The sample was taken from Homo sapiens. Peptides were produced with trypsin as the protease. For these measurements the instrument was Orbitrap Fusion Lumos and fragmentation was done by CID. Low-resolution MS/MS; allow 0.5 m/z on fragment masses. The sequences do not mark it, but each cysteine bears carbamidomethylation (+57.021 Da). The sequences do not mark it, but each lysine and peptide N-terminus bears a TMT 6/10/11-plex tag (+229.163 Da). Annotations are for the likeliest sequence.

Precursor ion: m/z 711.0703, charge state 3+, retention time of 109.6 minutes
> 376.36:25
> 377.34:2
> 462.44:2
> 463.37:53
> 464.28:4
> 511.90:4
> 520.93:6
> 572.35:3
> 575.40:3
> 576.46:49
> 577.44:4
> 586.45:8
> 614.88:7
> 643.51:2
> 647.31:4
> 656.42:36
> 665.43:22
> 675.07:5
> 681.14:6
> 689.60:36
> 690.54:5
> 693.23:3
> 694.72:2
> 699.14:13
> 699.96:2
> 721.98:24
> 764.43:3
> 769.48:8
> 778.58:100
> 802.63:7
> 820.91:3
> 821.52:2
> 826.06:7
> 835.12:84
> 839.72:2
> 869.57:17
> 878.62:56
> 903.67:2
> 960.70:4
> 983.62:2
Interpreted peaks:
- 376.36: y1
- 377.34: y1+i
- 463.37: y2
- 464.28: y2+i
- 511.90: b10-H2O^2
- 520.93: b10^2
- 576.46: y3
- 586.45: b11^2
- 614.88: b12^2
- 656.42: b13-H2O^2
- 665.43: b13^2
- 689.60: y4
- 690.54: y4+i
- 721.98: b14^2
- 769.48: b15-H2O^2
- 778.58: b15^2
- 802.63: y5
- 821.52: b7-H2O
- 826.06: b16-H2O^2
- 835.12: b16^2
- 839.72: y16^2
- 869.57: b17-H2O^2
- 878.62: b17^2
- 903.67: y6
- 960.70: y7
- 983.62: b9
Putative IDs:
1. HSLGGGTGSGMGTLLISK, 50%
2. HSLGGGTGSGMGTLLLSK, 50%